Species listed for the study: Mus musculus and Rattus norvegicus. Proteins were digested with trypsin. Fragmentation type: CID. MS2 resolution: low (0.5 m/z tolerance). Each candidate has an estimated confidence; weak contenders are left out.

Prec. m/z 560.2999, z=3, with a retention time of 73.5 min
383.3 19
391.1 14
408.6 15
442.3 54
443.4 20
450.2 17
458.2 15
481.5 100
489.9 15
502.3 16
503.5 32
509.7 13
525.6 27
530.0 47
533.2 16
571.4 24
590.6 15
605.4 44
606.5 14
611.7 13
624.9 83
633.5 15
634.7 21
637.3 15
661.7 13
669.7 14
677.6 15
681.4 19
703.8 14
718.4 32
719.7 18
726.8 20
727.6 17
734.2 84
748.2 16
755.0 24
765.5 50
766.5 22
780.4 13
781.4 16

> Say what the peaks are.
442.3  y4
605.4  y5 +Y
765.5  y6 +C[Carbamidomethyl]
481.5  y8^2 +PV
571.4  b6
718.4  b7 +F
443.4  y4+i
606.5  y5+i
766.5  y6+i

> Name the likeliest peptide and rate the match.
LLMAAAFPVC[Carbamidomethyl]YPLGR (99%)

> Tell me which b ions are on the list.
b6 and b7.

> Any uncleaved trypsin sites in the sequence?
The peptide contains none.